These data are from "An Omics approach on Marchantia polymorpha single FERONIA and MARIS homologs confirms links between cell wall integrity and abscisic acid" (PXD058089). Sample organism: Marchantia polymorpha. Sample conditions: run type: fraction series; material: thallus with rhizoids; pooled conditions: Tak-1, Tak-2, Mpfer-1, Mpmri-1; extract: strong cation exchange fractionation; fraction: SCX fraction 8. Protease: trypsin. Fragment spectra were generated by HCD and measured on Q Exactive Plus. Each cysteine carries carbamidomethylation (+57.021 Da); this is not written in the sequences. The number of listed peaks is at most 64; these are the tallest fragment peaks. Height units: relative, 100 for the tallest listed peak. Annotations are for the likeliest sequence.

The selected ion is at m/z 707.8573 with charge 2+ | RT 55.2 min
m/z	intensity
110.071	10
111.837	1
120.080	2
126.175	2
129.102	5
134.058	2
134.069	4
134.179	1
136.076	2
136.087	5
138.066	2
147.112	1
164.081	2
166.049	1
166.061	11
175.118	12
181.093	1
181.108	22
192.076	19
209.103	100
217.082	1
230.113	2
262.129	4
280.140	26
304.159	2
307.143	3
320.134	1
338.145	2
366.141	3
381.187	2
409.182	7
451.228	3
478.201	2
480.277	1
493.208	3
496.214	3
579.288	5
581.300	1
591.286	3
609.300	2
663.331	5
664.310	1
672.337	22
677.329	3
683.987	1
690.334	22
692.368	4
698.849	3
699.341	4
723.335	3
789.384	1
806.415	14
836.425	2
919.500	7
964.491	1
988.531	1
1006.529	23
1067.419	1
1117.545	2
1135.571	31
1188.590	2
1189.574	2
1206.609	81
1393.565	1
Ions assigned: 110.07 = imm. H, 120.08 = imm. F, 175.12 = y1, 181.11 = a2, 209.10 = b2, 217.08 = ES internal, 262.13 = b3-18, 280.14 = b3, 304.16 = y2, 320.13 = HAE-18 internal, 338.15 = HAE internal, 381.19 = a4, 409.18 = b4, 451.23 = y3, 478.20 = b5-18, 496.21 = b5, 579.29 = y4, 581.30 = a6, 591.29 = b6-18, 609.30 = b6, 663.33 = y11-18^2, 672.34 = y11^2, 692.37 = y5, 698.85 = prec-18^2, 699.34 = prec-17^2, 723.34 = b7, 789.38 = y6-17, 806.42 = y6, 836.43 = b8, 919.50 = y7, 964.49 = b9, 1006.53 = y8, 1135.57 = y9, 1188.59 = y10-18, 1189.57 = y10-17, 1206.61 = y10
Rank 1: AHAESINLQFER (confidence 99%)
PTMs: none
Formula: C61H95N19O20
Precursor mass error: -0.0 ppm
Backbone bonds with an ion: 11 of 11
Precursor neutral mass: 1413.700 Da